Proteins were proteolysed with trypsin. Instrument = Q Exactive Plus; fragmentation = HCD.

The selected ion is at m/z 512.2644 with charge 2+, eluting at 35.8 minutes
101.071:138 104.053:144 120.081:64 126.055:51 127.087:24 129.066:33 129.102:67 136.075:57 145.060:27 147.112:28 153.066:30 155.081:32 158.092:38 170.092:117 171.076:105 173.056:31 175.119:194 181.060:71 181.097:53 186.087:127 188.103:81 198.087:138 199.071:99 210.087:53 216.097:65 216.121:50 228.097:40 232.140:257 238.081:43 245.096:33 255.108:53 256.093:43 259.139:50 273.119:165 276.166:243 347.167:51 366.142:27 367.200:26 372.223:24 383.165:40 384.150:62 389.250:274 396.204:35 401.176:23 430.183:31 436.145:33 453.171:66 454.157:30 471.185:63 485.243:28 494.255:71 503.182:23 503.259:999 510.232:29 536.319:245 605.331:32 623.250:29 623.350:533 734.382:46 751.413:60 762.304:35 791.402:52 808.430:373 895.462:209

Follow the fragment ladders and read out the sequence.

With m/z 512.2644 and charge 2+, the precursor has a neutral mass of 1022.514 Da.

We read the y series from the C-terminus, starting from water plus a proton (19.018):
y1 175.119: +156.101 = R
y2 276.166: +101.047 = T
y3 389.250: +113.084 = L/I
y4 536.319: +147.069 = F
y5 623.350: +87.031 = S
y6 751.413: +128.063 = Q
y7 808.430: +57.017 = G
y8 895.462: +87.032 = S
The last y ion falls 128.06 short of MH+, which corresponds to Q

b series from the N-terminal end, starting value H+ (1.007):
b2 216.097: +215.090 = a gap that could be N + T, or Q + S
b3 273.119: +57.022 = G
b4 401.176: +128.057 = Q

Match = QSGQSFLTR, mass (calc.) = 1022.515 Da. Telling L from I takes more than these masses.

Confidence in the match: near certain, 99%
Fragment ions: 175.119 (y1), 276.166 (y2), 389.250 (y3), 536.319 (y4), 623.350 (y5), 751.413 (y6), 808.430 (y7), 895.462 (y8), 216.097 (b2), 273.119 (b3), 401.176 (b4), 158.092 (y1-NH3), 259.139 (y2-NH3), 372.223 (y3-NH3), 734.382 (y6-NH3), 367.200 (y6-H2O^2), 791.402 (y7-NH3), 396.204 (y7-NH3^2), 198.087 (b2-H2O), 199.071 (b2-NH3), 255.108 (b3-H2O), 256.093 (b3-NH3), 383.165 (b4-H2O), 384.150 (b4-NH3), 471.185 (b5-NH3), 101.071 (a1), 188.103 (a2), 503.259 (precursor-H2O^2), 145.060 (SG internal), 186.087 (GQ internal), 120.081 (immonium F)